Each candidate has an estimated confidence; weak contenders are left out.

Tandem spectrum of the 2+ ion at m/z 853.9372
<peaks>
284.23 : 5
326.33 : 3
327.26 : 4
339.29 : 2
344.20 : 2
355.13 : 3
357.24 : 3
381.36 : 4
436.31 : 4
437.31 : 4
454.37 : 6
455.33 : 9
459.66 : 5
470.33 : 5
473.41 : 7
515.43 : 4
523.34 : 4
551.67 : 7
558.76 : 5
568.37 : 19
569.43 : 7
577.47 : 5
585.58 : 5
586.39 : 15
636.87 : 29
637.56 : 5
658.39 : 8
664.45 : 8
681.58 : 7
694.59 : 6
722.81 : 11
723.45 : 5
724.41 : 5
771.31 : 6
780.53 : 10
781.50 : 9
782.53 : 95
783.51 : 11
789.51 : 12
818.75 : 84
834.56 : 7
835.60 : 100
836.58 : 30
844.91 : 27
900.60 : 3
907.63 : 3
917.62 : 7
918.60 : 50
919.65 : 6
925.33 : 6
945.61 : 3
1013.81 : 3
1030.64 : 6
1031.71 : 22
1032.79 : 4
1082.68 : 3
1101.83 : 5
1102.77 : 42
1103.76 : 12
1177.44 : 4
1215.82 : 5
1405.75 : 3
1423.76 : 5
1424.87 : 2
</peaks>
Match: MMGDGIAIK(+8.01)PSQGEVR(+10.01)
Certainty: 99%
Modified residues: a heavy SILAC label on K9 and a heavy SILAC label on R16
Formula: C58[13C]12H121N15[15N]6O23S2
Monoisotopic mass: 1705.8610 Da
Precursor error: -0.7 ppm
Bond coverage: 10 of 15
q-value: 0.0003
Organism: Staphylococcus aureus
Measured neutral mass: 1705.860 Da
Stretches of unproven order: P10-Q12, G13-E14, V15-R16
Fragment assignments: y2 at 284.23 | y4 at 470.33 | a6 at 577.47 | y12^2 at 636.87 | b7-H2O at 658.39 | y13^2 at 694.59 | y14^2 at 722.81 | y7 at 782.53 | y7 13C at 783.51 | b8 at 789.51 | parent-H2O^2 at 844.91 | y8-H2O at 900.60 | b9-H2O at 907.63 | y8 at 918.60 | y8 13C at 919.65 | y9 at 1031.71 | y9 13C at 1032.79 | y10 at 1102.77 | y10 13C at 1103.76 | y11 at 1215.82 | b14-H2O at 1405.75 | b14 at 1423.76 | b14 13C at 1424.87

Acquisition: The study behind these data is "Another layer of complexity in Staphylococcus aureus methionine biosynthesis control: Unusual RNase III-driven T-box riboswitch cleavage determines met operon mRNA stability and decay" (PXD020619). The sample under study is from Staphylococcus aureus subsp. aureus str. Newman. Recorded for this sample: strain: Newman; material: cells; medium: chemically defined medium without methionine; treatment: methionine addition after methionine deprivation; dose: 10 mM methionine. The protease here was trypsin. Low-resolution MS/MS; allow 0.5 m/z on fragment masses.